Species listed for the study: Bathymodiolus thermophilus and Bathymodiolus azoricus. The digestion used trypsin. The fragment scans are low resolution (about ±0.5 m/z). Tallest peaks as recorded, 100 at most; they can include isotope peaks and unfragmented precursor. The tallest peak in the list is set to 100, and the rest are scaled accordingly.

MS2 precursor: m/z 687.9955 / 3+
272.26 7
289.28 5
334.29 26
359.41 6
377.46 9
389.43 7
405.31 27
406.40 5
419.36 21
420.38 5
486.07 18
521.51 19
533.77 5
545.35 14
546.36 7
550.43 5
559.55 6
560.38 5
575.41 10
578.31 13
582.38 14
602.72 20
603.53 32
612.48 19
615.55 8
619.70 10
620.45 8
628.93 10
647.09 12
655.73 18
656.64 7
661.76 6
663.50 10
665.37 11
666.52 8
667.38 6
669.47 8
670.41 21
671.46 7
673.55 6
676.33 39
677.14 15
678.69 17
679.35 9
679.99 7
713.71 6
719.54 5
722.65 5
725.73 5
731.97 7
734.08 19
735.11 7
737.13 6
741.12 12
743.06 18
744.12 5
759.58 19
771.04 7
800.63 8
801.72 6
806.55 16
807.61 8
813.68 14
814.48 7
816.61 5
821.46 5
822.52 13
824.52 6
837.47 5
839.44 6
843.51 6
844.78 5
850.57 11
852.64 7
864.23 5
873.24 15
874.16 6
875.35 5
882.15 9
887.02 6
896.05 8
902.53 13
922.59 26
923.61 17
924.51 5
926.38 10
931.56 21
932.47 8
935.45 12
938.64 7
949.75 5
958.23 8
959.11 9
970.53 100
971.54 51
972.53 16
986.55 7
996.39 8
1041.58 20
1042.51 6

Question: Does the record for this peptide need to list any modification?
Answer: No, nothing to report.

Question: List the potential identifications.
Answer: SIVDYSSSPSIDQTYFPR (99%)

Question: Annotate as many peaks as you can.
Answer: [(419.36, "y3"), (582.38, "y4"), (926.38, "y7"), (612.48, "y10^2+"), (655.73, "y11^2+"), (743.06, "y13^2+"), (824.52, "y14^2+"), (882.15, "y15^2+"), (931.56, "y16^2+"), (578.31, "b5"), (839.44, "b8"), (741.12, "b14^2+"), (822.52, "b15^2+"), (896.05, "b16^2+"), (603.53, "y10-18^2+"), (665.37, "b6 or y5-18"), (420.38, "y3 13C")]

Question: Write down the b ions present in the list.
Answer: b5, b8, b14, b15 and b16.

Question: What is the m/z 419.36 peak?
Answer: The ion y3 gives the peak at m/z 419.36; it corresponds to the last 3 residues (FPR), charge 1+.

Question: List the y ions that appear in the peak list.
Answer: y3, y4, y7, y10, y11, y13, y14, y15 and y16.